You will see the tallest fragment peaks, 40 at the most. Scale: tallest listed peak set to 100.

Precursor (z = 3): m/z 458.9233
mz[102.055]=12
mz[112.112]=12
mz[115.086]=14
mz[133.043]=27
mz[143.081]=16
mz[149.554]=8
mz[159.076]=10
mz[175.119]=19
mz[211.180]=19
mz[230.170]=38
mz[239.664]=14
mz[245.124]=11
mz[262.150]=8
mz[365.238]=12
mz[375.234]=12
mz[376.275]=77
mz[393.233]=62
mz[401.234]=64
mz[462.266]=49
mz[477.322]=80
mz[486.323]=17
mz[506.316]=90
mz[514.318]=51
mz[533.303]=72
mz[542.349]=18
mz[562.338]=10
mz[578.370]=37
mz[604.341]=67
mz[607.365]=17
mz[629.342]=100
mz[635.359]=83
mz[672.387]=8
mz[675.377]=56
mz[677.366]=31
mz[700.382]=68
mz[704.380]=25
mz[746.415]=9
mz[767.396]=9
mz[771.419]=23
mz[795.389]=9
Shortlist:
* (tmt)-GNLN(deam)AAAASLSR 0.99
PTMs: a TMT 6/10/11-plex tag on the N-terminus and deamidation on N4
Molecular formula: C54[13C]4H100N17[15N]O20
Calculated mass: 1373.7466 Da
Mass error: +1.1 ppm
Species: Chaetomium thermophilum
Residues the ladder does not order: G1-N2
Fragment annotation: 175.119 [y1], 262.150 [y2], 375.234 [y3], 462.266 [y4], 533.303 [y5], 604.341 [y6], 675.377 [y7], 746.415 [y8], 401.234 [b2], 514.318 [b3], 629.342 [b4], 700.382 [b5], 771.419 [b6], 245.124 [y2-17], 486.323 [a3], 672.387 [a5], 115.086 [internal AA-28], 143.081 [internal AA], 159.076 [internal AS], 230.170 [whole tag]

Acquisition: Sample source (organism): Thermochaetoides thermophila. Experimental condition: strain: CGMCC 3.17990; material: mycelium; medium: CCM medium; time: 3 days growth; temperature: 30, 50 and 55 °C mixed in one TMT set; fraction: 2. Protease used: trypsin. Mass spectrometer Q Exactive Plus, fragmentation HCD.